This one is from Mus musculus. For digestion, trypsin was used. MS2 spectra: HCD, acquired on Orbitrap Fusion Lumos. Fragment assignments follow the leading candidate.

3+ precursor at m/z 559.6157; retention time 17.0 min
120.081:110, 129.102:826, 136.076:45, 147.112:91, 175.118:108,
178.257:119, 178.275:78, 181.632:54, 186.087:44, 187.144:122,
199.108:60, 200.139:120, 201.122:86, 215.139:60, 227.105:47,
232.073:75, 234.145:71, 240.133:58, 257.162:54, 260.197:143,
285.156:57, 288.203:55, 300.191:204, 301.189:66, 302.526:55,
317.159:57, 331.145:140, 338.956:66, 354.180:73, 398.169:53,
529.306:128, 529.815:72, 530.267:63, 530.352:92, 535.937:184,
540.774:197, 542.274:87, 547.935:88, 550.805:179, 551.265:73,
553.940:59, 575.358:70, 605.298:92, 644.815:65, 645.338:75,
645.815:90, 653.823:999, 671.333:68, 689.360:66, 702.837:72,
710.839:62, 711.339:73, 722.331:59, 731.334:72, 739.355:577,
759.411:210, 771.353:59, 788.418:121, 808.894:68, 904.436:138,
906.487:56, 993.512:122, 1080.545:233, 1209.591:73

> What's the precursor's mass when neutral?
1675.825 Da, calculated as (m/z − 1.00728) × 3.

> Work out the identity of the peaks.
m/z 175.118: y1
m/z 288.203: y2
m/z 759.411: y6
m/z 906.487: y7
m/z 993.512: y8
m/z 1080.545: y9
m/z 540.774: y9++
m/z 1209.591: y10
m/z 605.298: y10++
m/z 653.823: y11++
m/z 710.839: y12++
m/z 739.355: y13++
m/z 535.937: y14+++
m/z 200.139: b2
m/z 257.162: b3
m/z 771.353: b8
m/z 644.815: y11-H2O++
m/z 240.133: b3-NH3
m/z 120.081: b3-H2O++
m/z 354.180: b4-NH3
m/z 553.940: p-NH3+++
m/z 199.108: internal PE-CO
m/z 227.105: internal PE
m/z 398.169: internal GNPE
m/z 711.339: y12++ iso1

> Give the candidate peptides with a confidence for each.
AKGNPESSFNDKNLR
Est. probability: 99%